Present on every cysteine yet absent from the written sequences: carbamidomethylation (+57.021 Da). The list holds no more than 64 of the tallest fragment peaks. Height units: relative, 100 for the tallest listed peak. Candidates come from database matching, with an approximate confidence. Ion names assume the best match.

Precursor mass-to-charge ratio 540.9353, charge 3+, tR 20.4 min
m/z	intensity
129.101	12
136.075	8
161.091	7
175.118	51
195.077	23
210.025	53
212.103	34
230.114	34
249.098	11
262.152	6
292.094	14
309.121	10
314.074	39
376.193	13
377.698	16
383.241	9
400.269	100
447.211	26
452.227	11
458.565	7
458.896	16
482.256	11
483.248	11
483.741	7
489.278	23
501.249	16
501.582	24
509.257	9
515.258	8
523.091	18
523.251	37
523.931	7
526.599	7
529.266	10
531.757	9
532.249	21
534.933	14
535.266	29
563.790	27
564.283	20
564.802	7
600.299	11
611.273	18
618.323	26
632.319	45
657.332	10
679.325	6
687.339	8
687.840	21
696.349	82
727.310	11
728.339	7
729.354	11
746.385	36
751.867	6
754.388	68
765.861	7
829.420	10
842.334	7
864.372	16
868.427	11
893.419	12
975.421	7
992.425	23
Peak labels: 175.118 y1 +R, 400.269 y3 +PK, 482.256 y7^2, 563.790 y8^2 +Y, 632.319 y9^2 +H, 696.349 y10^2 +Q, 230.114 b2 +TQ, 611.273 b9^2, 383.241 y3-17, 687.339 y10-18^2, 687.840 y10-17^2, 751.867 y11-17^2, 212.103 b2-18, 534.933 prec-18^3, 535.266 prec-17^3, 136.075 Y immonium
Best match: TQQHYYERDPKR, probability 99%
PTMs: none | Formula: C70H105N23O22 | Calculated monoisotopic mass: 1619.7805 Da | Explained intensity: 39% | Bond coverage: 6 of 11 | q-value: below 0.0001 | Taxon: Homo sapiens
Probably mixed in: STM[Oxidation]QELNSR (2+), giving 262.152 y2, 376.193 y3, 489.278 y4, 618.323 y5, 746.385 y6, 893.419 y7

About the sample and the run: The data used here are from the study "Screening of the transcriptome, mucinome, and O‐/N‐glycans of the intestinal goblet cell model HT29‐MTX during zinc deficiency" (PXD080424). The sample analysed here came from Homo sapiens. The protease here was trypsin. The spectra come from Orbitrap Eclipse, and fragmentation was by HCD.